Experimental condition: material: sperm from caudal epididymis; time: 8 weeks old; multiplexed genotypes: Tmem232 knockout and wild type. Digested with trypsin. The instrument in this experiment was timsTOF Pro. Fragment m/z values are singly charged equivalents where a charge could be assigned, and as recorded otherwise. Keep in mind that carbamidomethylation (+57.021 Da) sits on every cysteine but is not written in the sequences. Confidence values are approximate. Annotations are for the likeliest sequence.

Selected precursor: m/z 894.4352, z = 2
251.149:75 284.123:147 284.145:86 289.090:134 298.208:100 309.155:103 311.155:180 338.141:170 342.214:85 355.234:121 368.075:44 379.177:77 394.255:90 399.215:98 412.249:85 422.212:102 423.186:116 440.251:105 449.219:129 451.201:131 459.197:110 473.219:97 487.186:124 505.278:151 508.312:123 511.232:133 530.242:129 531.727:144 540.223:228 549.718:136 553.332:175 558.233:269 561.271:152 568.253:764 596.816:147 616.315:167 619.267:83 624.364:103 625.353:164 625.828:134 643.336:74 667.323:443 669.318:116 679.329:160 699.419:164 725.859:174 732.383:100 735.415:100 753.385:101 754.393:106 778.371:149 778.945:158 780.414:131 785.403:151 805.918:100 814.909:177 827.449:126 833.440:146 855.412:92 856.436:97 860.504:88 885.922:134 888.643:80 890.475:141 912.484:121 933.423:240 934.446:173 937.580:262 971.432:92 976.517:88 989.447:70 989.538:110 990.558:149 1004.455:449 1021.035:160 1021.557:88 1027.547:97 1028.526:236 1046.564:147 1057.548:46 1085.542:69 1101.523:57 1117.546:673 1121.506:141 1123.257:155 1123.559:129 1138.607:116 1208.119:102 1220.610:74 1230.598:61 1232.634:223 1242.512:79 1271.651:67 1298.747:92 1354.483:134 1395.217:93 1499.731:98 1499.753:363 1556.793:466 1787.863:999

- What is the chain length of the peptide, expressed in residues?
  17 residues in total.

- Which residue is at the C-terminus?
  Lysine, i.e. K.

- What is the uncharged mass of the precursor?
  1786.856 Da, calculated as (m/z − 1.00728) × 2.

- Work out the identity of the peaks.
  511.232 -> y4, 530.242 -> a6, 540.223 -> b6-H2O, 558.233 -> b6, 561.271 -> b11^2, 568.253 -> y5, 667.323 -> y6, 885.922 -> precursor-NH3^2, 933.423 -> y8, 1004.455 -> y9, 1117.546 -> y10, 1220.610 -> b12, 1499.753 -> y14, 1556.793 -> y15, 1787.863 -> precursor

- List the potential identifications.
  CAGPTALLAHEVGFGCK - high, 99%